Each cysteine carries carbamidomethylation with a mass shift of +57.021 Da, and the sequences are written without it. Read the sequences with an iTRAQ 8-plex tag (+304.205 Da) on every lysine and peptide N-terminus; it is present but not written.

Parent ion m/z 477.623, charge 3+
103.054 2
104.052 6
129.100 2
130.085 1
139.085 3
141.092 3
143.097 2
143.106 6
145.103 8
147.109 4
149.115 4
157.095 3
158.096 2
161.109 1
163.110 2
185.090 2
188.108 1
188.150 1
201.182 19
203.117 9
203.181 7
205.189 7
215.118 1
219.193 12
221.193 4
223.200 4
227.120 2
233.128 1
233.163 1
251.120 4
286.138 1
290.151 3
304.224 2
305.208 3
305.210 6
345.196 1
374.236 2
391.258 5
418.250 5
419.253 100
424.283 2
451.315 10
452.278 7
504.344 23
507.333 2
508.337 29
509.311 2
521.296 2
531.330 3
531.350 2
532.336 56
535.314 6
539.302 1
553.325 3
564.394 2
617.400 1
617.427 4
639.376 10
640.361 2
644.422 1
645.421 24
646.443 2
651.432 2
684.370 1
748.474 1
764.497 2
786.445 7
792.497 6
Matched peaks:
451.315	y(1) +K
508.337	y(2) +G
639.376	y(3) +M
786.445	y(4) +F
419.253	b(1) +N
532.336	b(2) +I
645.421	b(3) +L
391.258	a(1)
504.344	a(2)
617.427	a(3)
104.052	imm(M)
305.210	whole tag
Assignment: NILFMGK [99%]
PTMs: only the fixed ones | Theoretical neutral mass: 1429.8577 Da | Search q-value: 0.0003 | From protein: Serpin domain-containing protein (SERPINA4, A0ABI7Y024) | Protein positions: 472-478 | Protein's organism: Felis catus | Precursor neutral mass: 1429.847 Da | Residues the ladder does not order: none

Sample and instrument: Species sampled: Felis catus. Conditions of this sample: time: 7 days post-infection. Protein cleavage by trypsin. Which instrument? TripleTOF 5600.